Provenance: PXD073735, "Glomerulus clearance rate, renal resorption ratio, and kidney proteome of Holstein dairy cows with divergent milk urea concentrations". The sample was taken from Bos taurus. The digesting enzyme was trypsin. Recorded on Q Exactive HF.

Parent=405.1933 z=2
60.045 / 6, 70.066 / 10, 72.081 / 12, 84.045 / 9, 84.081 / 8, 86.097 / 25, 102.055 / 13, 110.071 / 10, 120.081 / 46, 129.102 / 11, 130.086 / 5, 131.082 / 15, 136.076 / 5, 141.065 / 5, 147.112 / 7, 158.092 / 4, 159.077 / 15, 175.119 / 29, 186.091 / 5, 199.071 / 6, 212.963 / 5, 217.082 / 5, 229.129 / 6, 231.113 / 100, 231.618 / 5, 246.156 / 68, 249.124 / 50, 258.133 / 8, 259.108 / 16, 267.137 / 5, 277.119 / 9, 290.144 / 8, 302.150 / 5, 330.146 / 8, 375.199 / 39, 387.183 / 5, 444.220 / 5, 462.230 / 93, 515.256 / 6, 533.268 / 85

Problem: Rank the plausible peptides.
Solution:
1. EFASEAR | very strong, 99%

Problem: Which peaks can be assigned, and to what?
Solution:
60.045: imm. S
84.045: imm. E-H2O
102.055: a1
120.081: imm. F
131.082: int. AS-CO
141.065: int. AS-H2O
158.092: y1-NH3
159.077: int. AS
175.119: y1
199.071: int. SE-H2O
217.082: int. SE
229.129: y2-NH3
231.618: y4²⁺
246.156: y2
249.124: a2
258.133: y5-H2O²⁺
259.108: b2-H2O
267.137: y5²⁺
277.119: b2
330.146: b3-H2O
375.199: y3
444.220: y4-H2O
462.230: y4
515.256: y5-H2O
533.268: y5